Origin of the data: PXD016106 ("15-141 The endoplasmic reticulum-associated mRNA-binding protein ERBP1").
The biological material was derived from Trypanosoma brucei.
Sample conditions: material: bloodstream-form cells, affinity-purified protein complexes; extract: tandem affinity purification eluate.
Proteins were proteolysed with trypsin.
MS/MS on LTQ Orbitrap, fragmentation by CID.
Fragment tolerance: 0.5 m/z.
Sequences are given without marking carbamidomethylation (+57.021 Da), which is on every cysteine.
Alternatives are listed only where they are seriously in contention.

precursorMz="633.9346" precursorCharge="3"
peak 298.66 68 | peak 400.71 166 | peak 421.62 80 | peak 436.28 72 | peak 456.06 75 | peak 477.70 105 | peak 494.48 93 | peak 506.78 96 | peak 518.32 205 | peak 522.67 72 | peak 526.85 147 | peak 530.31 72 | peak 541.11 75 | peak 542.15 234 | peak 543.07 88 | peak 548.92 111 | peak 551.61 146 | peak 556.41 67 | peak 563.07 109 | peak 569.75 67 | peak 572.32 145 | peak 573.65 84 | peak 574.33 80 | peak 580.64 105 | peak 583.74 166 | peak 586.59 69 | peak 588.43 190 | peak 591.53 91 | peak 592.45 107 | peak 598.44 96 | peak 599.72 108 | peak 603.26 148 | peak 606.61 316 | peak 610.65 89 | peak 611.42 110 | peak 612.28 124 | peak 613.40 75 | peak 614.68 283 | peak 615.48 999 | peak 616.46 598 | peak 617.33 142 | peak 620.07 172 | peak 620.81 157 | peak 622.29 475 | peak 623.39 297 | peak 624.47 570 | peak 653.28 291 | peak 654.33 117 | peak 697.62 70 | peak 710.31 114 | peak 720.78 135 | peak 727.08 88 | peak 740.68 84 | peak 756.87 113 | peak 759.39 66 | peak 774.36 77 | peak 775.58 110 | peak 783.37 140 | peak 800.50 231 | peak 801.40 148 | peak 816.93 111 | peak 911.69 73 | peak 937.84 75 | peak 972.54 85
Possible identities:
- IHGGGTSM(ox)SGAGAFGNM(ox)CR	probable
Modifications: oxidation on M8 and oxidation on M17 | Theoretical neutral mass: 1898.7822 Da | Precursor mass error: -0.1 ppm | Matched intensity: 30% | Bonds covered: 6 of 18 | Precursor neutral mass: 1898.782 Da
Assignments:
peak 298.66 68 y4 2+ | peak 400.71 166 ? | peak 421.62 80 ? | peak 436.28 72 y7 2+ | peak 456.06 75 ? | peak 477.70 105 ? | peak 494.48 93 ? | peak 506.78 96 ? | peak 518.32 205 ? | peak 522.67 72 ? | peak 526.85 147 ? | peak 530.31 72 ? | peak 541.11 75 ? | peak 542.15 234 ? | peak 543.07 88 ? | peak 548.92 111 ? | peak 551.61 146 ? | peak 556.41 67 ? | peak 563.07 109 ? | peak 569.75 67 ? | peak 572.32 145 y11 2+ | peak 573.65 84 ? | peak 574.33 80 ? | peak 580.64 105 ? | peak 583.74 166 ? | peak 586.59 69 ? | peak 588.43 190 ? | peak 591.53 91 ? | peak 592.45 107 ? | peak 598.44 96 ? | peak 599.72 108 ? | peak 603.26 148 ? | peak 606.61 316 ? | peak 610.65 89 ? | peak 611.42 110 ? | peak 612.28 124 ? | peak 613.40 75 ? | peak 614.68 283 ? | peak 615.48 999 b14-H2O 2+ | peak 616.46 598 ? | peak 617.33 142 ? | peak 620.07 172 ? | peak 620.81 157 ? | peak 622.29 475 ? | peak 623.39 297 ? | peak 624.47 570 b14 2+ | peak 653.28 291 y5 | peak 654.33 117 y5 M+1 | peak 697.62 70 ? | peak 710.31 114 ? | peak 720.78 135 ? | peak 727.08 88 ? | peak 740.68 84 ? | peak 756.87 113 ? | peak 759.39 66 y15-H2O 2+ | peak 774.36 77 b17-H2O 2+ | peak 775.58 110 ? | peak 783.37 140 b17 2+ or y6-NH3 | peak 800.50 231 y6 | peak 801.40 148 y6 M+1 | peak 816.93 111 ? | peak 911.69 73 ? | peak 937.84 75 ? | peak 972.54 85 b11